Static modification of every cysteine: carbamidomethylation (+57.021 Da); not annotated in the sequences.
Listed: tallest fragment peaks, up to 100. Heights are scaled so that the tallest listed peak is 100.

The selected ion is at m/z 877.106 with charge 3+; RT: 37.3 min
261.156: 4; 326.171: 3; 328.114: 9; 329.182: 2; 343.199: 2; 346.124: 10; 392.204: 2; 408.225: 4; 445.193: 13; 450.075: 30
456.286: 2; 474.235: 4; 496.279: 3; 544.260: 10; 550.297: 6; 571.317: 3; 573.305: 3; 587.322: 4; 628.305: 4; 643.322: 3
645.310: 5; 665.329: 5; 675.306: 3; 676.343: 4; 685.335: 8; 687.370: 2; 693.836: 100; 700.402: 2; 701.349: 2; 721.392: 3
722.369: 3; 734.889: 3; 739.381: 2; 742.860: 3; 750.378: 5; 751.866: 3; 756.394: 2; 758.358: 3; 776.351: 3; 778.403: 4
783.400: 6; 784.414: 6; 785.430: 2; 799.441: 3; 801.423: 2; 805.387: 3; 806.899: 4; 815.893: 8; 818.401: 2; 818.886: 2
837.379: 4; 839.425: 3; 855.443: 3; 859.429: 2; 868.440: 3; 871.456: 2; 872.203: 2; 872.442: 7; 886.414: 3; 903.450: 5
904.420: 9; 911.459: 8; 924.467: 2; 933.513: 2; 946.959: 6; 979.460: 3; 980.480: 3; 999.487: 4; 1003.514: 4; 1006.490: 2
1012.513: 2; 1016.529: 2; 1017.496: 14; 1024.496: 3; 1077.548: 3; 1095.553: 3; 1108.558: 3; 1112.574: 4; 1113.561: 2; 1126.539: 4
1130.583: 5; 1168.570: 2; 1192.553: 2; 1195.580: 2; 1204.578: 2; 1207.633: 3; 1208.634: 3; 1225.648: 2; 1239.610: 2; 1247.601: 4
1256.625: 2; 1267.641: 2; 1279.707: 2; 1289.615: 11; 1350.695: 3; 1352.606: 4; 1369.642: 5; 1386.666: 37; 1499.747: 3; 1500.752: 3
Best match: DTEVVMTQLILPPDANNLDAAFGGK (90%)
PTMs: none | Molecular formula: C115H185N29O39S | Monoisotopic mass: 2628.3105 Da | Intensity explained: 56% | Cleavages seen: 18 of 24 | Order not shown by the fragments: D1-E3, G23-K25
Annotation:
261.16  y3
408.23  y4
550.30  y6
665.33  y7
778.40  y8
1006.49  y10
1077.55  y11
1192.55  y12
1289.62  y13
645.31  y13^2
1386.67  y14
693.84  y14^2
1499.75  y15
750.38  y15^2
346.12  b3
445.19  b4
544.26  b5
675.31  b6
776.35  b7
904.42  b8
1017.50  b9
1130.58  b10
1369.64  y14-NH3
685.34  y14-NH3^2
328.11  b3-H2O
999.49  b9-H2O
1112.57  b10-H2O
1113.56  b10-NH3
1225.65  b11-H2O
343.20  internal TQL
474.24  internal MTQL
1500.75  y15+i

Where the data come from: Taxon: Myxococcus xanthus. Experimental condition: material: cells; treatment: biotin 100 µM and cephalexin 35 µg/ml; time: 4 h; medium: 1% CTT liquid medium; extract: streptavidin enrichment of biotinylated proteins, on-bead tryptic digest. Proteolysis was carried out with trypsin. Setup: Orbitrap Exploris 480, HCD.